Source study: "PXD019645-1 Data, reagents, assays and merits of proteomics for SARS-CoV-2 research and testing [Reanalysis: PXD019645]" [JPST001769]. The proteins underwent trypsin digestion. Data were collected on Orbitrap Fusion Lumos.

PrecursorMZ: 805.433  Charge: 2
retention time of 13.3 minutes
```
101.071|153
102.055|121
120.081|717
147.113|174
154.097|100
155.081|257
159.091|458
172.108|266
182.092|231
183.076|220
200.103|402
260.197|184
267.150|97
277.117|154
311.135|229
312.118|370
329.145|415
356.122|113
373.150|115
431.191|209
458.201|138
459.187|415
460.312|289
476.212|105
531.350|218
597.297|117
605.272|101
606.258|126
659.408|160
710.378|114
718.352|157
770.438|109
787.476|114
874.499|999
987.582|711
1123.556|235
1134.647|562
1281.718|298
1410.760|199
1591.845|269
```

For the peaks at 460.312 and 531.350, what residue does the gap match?
The match is alanine (A): gap 71.038, residue mass 71.037.

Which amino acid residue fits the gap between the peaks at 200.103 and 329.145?
The gap comes to 129.042. The residue that fits is glutamate (E), residue mass 129.043.

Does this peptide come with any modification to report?
Nope.

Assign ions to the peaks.
147.113	y1
260.197	y2
460.312	y4
531.350	y5
659.408	y6
874.499	y8
987.582	y9
1134.647	y10
1281.718	y11
1410.760	y12
200.103	b2
329.145	b3
476.212	b4
770.438	y7-NH3
182.092	b2-H2O
183.076	b2-NH3
311.135	b3-H2O
312.118	b3-NH3
458.201	b4-H2O
459.187	b4-NH3
605.272	b5-H2O
606.258	b5-NH3
718.352	b6-H2O
101.071	a1
172.108	a2
277.117	int(EF)
102.055	immonium E
120.081	immonium F

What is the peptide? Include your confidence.
#1 QAEFFLSQQASLLK 99%